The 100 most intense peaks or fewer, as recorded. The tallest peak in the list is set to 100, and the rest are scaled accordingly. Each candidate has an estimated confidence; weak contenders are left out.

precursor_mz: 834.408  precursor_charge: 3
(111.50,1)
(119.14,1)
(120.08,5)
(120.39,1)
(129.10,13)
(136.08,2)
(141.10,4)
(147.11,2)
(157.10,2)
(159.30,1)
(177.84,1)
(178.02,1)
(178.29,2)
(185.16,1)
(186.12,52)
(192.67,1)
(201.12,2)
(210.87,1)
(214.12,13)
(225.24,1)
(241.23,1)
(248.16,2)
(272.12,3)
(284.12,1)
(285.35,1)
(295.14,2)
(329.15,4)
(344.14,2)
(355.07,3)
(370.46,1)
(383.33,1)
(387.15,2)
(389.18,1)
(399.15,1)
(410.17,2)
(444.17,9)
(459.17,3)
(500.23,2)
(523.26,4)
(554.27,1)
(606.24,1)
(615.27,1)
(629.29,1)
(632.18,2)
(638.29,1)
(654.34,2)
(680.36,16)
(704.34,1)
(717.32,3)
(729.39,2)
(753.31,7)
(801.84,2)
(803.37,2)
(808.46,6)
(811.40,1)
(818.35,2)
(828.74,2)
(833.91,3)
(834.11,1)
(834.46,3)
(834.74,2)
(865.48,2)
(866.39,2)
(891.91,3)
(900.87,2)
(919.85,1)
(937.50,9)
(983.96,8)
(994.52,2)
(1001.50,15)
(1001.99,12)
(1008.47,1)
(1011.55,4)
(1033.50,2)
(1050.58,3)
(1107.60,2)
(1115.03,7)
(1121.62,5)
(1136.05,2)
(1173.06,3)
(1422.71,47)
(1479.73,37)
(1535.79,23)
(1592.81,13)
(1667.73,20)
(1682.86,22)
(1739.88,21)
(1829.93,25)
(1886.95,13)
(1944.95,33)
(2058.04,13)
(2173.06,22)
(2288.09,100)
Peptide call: GVDDLDFFIGDE[Carbamidomethyl]AIEKPTYATK [0.65] or GVDDLDFFIGD[Carbamidomethyl]EAIEKPTYATK [0.05]
These differ only in where the modification sits.
Observed mass: 2500.202 Da
Assigned peaks under the best match: immonium F (120.08); a_2 (129.10); immonium Y (136.08); y_1 (147.11); b_2 (157.10); y_2 (248.16); b_3 (272.12); int. DDL (344.14); b_4 (387.15); int. DFF (410.17); int. DDLD (459.17); b_5 (500.23); int. LDFF (523.26); b_6 (615.27); y_11²⁺ (654.34); y_6 (680.36); y_7 (808.46); y_8 (937.50); y_17²⁺ (1001.50); y_9 (1050.58); y_10 (1121.62); y_20²⁺ (1173.06); y_12 (1422.71); y_13 (1479.73); y_14 (1592.81); y_15 (1739.88); y_16 (1886.95)

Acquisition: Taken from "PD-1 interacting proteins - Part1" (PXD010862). Material from Mus musculus was analysed. The study identifies proteins interacting with the coinhibitory receptor PD-1 in primary mouse CD4+ effector T cells by affinity purification of endogenously Twin-Strep-tagged PD-1 followed by mass spectrometry. Cells from PD-1-OST knock-in mice and from wild-type control mice were left unstimulated or treated with pervanadate for 2, 5 or 15 min, in three independent biological replicates. Short-term expanded CD4+ T cells were lysed in n-dodecyl-β-maltoside buffer. Affinity purification was on Strep-Tactin beads with D-biotin elution, then tryptic digestion. Analysis was on an Orbitrap Fusion Lumos using DDA HCD for the spectral library and SWATH-MS for quantification. Cleavage enzyme: trypsin. The instrument in this experiment was Orbitrap Fusion Lumos. Fragments with a clear isotope pattern were recalculated as singly charged ions.